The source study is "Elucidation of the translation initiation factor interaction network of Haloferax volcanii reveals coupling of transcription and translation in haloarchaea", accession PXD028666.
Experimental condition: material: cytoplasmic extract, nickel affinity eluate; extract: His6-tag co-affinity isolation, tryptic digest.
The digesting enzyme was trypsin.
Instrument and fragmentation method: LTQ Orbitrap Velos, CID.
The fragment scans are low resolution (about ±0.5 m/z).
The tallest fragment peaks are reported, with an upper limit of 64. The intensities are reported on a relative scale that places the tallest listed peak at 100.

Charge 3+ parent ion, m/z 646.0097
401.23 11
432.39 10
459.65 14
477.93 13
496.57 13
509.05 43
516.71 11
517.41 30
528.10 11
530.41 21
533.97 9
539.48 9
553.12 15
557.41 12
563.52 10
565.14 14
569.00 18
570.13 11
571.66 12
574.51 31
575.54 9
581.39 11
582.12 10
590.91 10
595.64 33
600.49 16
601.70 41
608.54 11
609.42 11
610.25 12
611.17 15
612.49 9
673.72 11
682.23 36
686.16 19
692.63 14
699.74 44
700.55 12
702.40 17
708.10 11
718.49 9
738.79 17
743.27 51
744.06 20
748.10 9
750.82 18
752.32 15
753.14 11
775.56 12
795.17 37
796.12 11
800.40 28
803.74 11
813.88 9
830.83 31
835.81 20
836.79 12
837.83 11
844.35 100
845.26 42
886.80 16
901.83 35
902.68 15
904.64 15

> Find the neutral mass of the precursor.
The expression (m/z − 1.00728) × 3 evaluates to 1935.007 Da.

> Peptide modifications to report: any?
Yes, it bears cyclisation to pyroglutamate on the N-terminus.

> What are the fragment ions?
y4 at 432.39, y6 at 574.51, y6+i at 575.54, y11^2 at 581.39, b12^2 at 682.23, y13^2 at 699.74, y7 at 702.40, y14^2 at 743.27, b7 at 775.56

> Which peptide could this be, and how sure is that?
1) (pyro)-QLINSHVEDNTKAAALTK (very strong)

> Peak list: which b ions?
b7 and b12.

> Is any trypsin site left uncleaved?
1: after K12.

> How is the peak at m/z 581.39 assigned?
m/z 581.39 = y11^2; the last 11 residues (EDNTKAAALTK), charge 2+.

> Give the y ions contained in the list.
y4, y6, y7, y11, y13 and y14.